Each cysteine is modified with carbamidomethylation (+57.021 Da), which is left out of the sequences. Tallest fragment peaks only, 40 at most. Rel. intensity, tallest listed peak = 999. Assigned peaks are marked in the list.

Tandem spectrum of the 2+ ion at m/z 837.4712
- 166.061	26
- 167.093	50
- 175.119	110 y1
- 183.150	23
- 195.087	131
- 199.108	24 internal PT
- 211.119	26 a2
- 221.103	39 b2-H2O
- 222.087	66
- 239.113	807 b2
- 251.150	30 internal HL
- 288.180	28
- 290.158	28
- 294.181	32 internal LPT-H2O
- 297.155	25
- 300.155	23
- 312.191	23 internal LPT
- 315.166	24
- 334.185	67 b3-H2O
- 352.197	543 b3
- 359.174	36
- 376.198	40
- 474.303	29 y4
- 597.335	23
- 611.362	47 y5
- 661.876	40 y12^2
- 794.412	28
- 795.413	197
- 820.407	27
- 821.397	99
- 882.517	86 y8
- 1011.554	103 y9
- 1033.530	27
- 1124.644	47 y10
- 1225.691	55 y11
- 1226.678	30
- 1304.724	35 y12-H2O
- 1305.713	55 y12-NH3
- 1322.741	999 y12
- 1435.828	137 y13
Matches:
1. THLPTIESAIHSVLR, 99%
Modified residues: none
Elemental formula: C74H124N22O22
Calculated monoisotopic mass: 1672.9261 Da
Precursor mass error: +1.1 ppm
Share of listed intensity explained: 78%
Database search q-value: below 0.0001
Species: Homo sapiens
Order not fixed by the main ion series: T1-H2, S8-I10, S12-L14

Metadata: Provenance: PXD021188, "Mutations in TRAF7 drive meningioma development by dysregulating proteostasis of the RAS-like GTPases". The sample derives from Homo sapiens. The sample was digested using trypsin. Mass spectrometer: Q Exactive HF.